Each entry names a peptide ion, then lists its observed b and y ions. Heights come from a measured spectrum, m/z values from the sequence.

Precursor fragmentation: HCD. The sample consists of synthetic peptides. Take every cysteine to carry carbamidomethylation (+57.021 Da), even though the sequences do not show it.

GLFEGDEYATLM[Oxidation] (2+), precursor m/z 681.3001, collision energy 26
166.053 100 y1
171.113 8 b2
279.137 44 y2
318.181 16 b3
380.185 22 y3
447.224 10 b4
451.222 14 y4
504.245 2 b5
614.285 12 y5
619.272 4 b6
743.328 3 y6
748.315 7 b7
911.378 7 b8
915.376 6 y8
982.415 8 b9
1044.419 8 y9
1083.463 11 b10
1191.487 3 y10
1196.547 4 b11

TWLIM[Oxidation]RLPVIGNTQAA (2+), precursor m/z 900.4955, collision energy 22
161.092 1 y2
288.134 23 b2
289.151 18 y3
390.198 16 y4
401.218 19 b3
504.241 6 y5
514.292 4 b8 2+
514.302 4 b4
561.263 63 y6
563.826 3 b9 2+
620.368 4 b10 2+
648.878 2 b11 2+
661.338 4 b5
674.347 58 y7
700.390 3 y13 2+
705.900 5 b12 2+
756.424 24 b13 2+
756.932 25 y14 2+
773.415 3 y8
817.439 12 b6
820.453 34 b14 2+
855.972 66 b15 2+
870.468 88 y9
930.523 100 b7
983.552 8 y10
1027.576 3 b8
1126.644 57 b9
1139.653 6 y11
1239.728 84 b10
1286.688 9 y12
1296.750 8 b11
1399.773 5 y13
1410.793 10 b12
1511.840 9 b13
1512.857 11 y14

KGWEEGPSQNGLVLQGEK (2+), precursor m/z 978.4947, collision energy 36
147.113 45 y1
333.177 100 y3
372.203 19 b3
461.235 33 y4
501.246 27 b4
574.320 91 y5
585.762 37 b11 2+
630.288 18 b5
673.388 38 y6
687.310 25 b6
843.493 27 y8
1170.517 26 b11
1269.680 14 y12
1283.601 30 b12
1326.701 38 y13
1382.670 22 b13